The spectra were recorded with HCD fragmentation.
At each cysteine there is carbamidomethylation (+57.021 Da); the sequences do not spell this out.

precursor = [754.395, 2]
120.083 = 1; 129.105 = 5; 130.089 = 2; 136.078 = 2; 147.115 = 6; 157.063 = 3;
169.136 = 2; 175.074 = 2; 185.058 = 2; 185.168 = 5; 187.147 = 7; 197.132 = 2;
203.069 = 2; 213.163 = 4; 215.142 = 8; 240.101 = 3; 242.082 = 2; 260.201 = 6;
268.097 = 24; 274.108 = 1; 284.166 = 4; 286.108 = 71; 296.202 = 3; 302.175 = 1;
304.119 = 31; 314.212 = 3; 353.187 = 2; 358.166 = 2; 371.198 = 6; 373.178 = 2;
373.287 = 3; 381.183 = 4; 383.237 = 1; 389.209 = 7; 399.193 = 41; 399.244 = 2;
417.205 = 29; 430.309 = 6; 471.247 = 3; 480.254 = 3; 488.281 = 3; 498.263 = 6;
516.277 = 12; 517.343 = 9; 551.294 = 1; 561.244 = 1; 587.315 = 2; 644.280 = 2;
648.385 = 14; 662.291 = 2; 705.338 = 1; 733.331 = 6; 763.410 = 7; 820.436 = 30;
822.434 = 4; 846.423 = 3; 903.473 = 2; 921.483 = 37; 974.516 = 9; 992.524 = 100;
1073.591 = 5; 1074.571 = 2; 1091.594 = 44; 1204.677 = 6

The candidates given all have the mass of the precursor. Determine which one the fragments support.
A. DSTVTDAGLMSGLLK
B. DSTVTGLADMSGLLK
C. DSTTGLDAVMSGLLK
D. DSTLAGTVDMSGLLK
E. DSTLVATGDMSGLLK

Option: E; peptide: DSTLVATGDMSGLLK. Compare the matched b and y ions: 9 for A, 11 for B, 9 for C, 12 for D and 17 for E.

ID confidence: very strong
Peaks accounted for: y10 at 992.524 | b3-H2O at 286.108 | y11 at 1091.594 | b4-H2O at 399.193 | y9 at 921.483 | b3 at 304.119 | y8 at 820.436 | b4 at 417.205 | y6 at 648.385 | b5 at 516.277 | y5 at 517.343 | y10-H2O at 974.516 | internal-TL at 215.142 | internal-TL-CO at 187.147 | y7 at 763.410 | a4 at 389.209 | b5-H2O at 498.263 | y2 at 260.201 | y1 at 147.115 | y4 at 430.309 | y12 at 1204.677 | y11-H2O at 1073.591 | internal-LV-CO at 185.168 | y1-H2O at 129.105 | internal-LV at 213.163 | internal-STL-H2O at 284.166 | y3 at 373.287 | internal-TLV at 314.212 | internal-TLV-H2O at 296.202 | a5 at 488.281 | y1-NH3 at 130.089 | b6 at 587.315 | y11-NH3 at 1074.571 | b2-H2O at 185.058 | b2 at 203.069 | a2 at 175.074 | y9-H2O at 903.473 | internal-TL-H2O at 197.132 | internal-TGD at 274.108 | internal-STL at 302.175